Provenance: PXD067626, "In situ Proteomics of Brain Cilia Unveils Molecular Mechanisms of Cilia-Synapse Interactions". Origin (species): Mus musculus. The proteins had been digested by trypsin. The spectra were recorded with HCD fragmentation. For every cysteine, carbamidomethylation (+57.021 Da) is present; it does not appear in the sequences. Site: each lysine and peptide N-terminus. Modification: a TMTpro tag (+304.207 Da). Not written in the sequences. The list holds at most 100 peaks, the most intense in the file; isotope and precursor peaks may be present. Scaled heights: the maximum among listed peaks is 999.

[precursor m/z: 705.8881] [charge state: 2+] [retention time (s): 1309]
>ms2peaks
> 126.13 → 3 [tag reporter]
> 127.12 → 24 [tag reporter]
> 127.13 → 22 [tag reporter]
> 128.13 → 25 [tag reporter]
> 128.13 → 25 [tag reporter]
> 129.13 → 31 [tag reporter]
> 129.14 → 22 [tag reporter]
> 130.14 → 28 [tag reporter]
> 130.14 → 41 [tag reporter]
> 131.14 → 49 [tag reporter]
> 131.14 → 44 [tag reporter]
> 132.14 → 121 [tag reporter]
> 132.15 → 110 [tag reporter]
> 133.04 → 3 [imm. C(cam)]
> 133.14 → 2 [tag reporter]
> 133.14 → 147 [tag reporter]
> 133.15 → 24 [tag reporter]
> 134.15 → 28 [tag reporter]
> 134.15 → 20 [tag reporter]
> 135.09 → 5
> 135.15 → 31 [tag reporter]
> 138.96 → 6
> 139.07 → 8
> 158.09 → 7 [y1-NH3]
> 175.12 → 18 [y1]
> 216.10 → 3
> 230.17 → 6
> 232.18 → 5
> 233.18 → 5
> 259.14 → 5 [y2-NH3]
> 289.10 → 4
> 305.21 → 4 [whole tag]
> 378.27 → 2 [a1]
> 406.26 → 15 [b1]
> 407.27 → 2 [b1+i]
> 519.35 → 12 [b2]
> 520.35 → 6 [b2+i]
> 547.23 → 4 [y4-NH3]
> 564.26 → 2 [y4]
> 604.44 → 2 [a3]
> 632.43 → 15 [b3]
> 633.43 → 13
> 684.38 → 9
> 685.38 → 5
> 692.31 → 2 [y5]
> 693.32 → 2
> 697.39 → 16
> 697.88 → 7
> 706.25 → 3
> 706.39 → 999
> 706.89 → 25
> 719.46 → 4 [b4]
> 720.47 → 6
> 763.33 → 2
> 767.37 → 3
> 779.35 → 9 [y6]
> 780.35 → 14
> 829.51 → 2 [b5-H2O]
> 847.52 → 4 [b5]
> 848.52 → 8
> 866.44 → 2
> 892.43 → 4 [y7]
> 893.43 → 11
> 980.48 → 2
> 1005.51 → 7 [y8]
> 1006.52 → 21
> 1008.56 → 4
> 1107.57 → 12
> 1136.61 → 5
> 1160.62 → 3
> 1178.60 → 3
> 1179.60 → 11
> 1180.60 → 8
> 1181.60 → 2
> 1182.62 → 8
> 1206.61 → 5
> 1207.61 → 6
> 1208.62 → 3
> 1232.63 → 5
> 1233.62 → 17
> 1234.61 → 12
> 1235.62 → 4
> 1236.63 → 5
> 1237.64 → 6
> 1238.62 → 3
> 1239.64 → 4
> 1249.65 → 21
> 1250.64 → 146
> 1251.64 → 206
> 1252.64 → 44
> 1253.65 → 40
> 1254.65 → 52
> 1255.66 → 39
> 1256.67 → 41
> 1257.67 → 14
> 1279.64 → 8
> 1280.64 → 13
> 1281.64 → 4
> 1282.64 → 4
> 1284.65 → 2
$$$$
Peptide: TLISQCQTR, probability 99%
Mods: only the fixed ones | Chemical formula: C52[13C]7H104N16[15N]2O19S | Theoretical neutral mass: 1409.7621 Da | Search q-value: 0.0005 | Protein match: Dedicator of cytokinesis protein 4 (Dock4, P59764) | Protein positions: 1494-1502 | Organism: Mus musculus | Precursor neutral mass: 1409.762 Da | Order taken from the database: C6-T8